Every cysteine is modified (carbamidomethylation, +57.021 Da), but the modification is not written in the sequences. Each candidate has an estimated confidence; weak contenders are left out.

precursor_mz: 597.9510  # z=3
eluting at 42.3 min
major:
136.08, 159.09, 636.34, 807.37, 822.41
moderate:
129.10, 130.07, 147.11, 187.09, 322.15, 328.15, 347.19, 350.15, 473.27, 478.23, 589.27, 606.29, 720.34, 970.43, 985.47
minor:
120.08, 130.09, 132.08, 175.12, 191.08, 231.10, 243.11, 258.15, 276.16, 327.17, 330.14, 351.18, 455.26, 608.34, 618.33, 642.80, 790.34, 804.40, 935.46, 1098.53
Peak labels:
y1-H2O	129.10
y1-NH3	130.09
Imm-Y	136.08
y1	147.11
Imm-W	159.09
internal-NQ	243.11
y2-H2O	258.15
y2	276.16
internal-YW-CO	322.15
internal-SNQ	330.14
y3	347.19
internal-YW	350.15
b5-H2O	455.26
b5	473.27
y4	478.23
y5-NH3	589.27
y5	606.29
a6	608.34
b6-H2O	618.33
b6	636.34
y6	720.34
y7-NH3	790.34
b7-H2O	804.40
y7	807.37
b7	822.41
y8	970.43
b8	985.47
Assignment: KGSSLYWYSNQMAEK
Certainty: confident, 99%
Modifications: none
Elemental formula: C80H118N20O25S
Mass error: +0.8 ppm
Intensity explained: 84%
Backbone bonds with an ion: 10 of 14
Stretches of unproven order: K1-L5

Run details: Source organism: Homo sapiens. Which fragmentation method? HCD.